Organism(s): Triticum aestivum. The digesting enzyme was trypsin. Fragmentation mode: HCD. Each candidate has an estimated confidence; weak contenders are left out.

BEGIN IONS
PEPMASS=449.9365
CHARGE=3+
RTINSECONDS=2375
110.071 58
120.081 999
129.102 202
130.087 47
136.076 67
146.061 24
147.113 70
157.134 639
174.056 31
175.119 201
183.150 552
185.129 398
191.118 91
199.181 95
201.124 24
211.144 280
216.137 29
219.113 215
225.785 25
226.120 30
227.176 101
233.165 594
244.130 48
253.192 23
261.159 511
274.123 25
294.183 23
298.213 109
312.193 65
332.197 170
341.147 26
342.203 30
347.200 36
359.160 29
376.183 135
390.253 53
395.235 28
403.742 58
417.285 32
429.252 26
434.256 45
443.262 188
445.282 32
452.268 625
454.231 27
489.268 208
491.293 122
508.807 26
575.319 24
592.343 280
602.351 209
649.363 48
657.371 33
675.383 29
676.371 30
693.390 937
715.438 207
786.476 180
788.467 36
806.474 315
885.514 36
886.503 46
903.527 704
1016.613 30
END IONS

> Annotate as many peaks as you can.
120.081 [Imm-F]; 157.134 [int AI-CO]; 175.119 [y1]; 183.150 [int IP-CO]; 185.129 [int AI]; 191.118 [int FA-CO]; 211.144 [int IP]; 216.137 [int SK]; 219.113 [int FA]; 233.165 [a2]; 261.159 [b2]; 294.183 [int PLT-H2O]; 312.193 [int PLT]; 332.197 [b3]; 347.200 [y6++]; 403.742 [y7++]; 417.285 [a4]; 429.252 [int FAIP]; 443.262 [y8-H2O++]; 445.282 [b4]; 452.268 [y8++]; 491.293 [y4]; 508.807 [y9++]; 575.319 [y5-NH3]; 592.343 [y5]; 675.383 [y6-H2O]; 693.390 [y6]; 788.467 [y7-H2O]; 806.474 [y7]; 885.514 [y8-H2O]; 886.503 [y8-NH3]; 903.527 [y8]; 1016.613 [y9]

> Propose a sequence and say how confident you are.
LFAIPLTTTSKR (0.99)